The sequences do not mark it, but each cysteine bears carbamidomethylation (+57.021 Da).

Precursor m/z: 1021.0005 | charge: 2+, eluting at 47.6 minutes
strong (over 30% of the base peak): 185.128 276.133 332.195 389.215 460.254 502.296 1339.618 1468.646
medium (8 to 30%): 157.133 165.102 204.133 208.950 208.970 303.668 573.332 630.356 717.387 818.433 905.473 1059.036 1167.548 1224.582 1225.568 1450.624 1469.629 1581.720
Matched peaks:
157.133	a2
185.128	b2
204.133	y2
276.133	internal FQ
332.195	b3
389.215	y4
460.254	b4
502.296	y5
573.332	b5
630.356	y7
717.387	y8
818.433	y9
905.473	y10
1167.548	y12
1224.582	y13
1339.618	y14
1450.624	b14-H2O
1468.646	b14
1581.720	y16
Top hit: AIFQLEN[Deamidated]GFDSTSGALGQGK (98%)
Monoisotopic mass: 2039.9800 Da
Precursor error: +3.2 ppm
Matched intensity: 87%
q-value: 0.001
Source protein: Porin (JAO13_04185, A0A8I1AM16)
Protein positions: 76-95
Measured neutral mass: 2039.986 Da

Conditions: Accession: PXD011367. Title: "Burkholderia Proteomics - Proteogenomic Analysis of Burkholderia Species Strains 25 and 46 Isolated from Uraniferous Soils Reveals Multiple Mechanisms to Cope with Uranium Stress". The sample was taken from Burkholderia sp. H5.7(2011). Sample details: strain: SRS-46; genome: SAMN08567954; material: cells; treatment: uranyl nitrate; dose: 1000 µM uranium; time: 1 day; medium: 4 M medium with 0.04% yeast extract. Protease: trypsin. Instrument | Q Exactive.